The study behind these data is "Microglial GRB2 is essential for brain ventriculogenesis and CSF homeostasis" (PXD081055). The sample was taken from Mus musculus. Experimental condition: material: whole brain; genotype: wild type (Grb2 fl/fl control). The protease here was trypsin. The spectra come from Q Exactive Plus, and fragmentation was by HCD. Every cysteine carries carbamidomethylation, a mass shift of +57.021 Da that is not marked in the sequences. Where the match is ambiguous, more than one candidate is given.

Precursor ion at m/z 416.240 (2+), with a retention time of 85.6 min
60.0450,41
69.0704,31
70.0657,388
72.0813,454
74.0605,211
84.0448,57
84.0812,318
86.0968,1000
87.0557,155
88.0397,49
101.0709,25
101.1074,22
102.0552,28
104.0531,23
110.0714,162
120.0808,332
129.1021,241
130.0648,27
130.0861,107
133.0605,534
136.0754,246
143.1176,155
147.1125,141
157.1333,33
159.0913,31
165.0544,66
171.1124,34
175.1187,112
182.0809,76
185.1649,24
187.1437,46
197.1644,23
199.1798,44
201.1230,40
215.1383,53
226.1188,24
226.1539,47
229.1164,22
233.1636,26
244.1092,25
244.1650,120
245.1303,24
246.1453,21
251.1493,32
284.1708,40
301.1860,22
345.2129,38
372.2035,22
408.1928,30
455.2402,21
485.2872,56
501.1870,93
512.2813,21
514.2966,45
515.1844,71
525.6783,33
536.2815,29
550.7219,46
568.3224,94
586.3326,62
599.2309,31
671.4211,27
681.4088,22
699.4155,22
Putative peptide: KGWLTIN
Match confidence: 85%
Modified residues: none
Molecular formula: C39H62N10O10
Explained intensity: 40%
Bond coverage: 4 of 6
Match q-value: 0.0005
Neutral mass: 830.465 Da
Order not fixed by the main ion series: K1-W3
Matched peaks: 74.06 is imm T; 84.08 is imm K-NH3; 86.10 is imm L/I; 87.06 is imm N; 101.11 is a1; 133.06 is y1; 159.09 is imm W; 229.12 is y2-NH3; 246.15 is y2; 372.20 is b3; 485.29 is b4; 568.32 is b5-H2O; 586.33 is b5; 671.42 is a6; 681.41 is b6-H2O; 699.42 is b6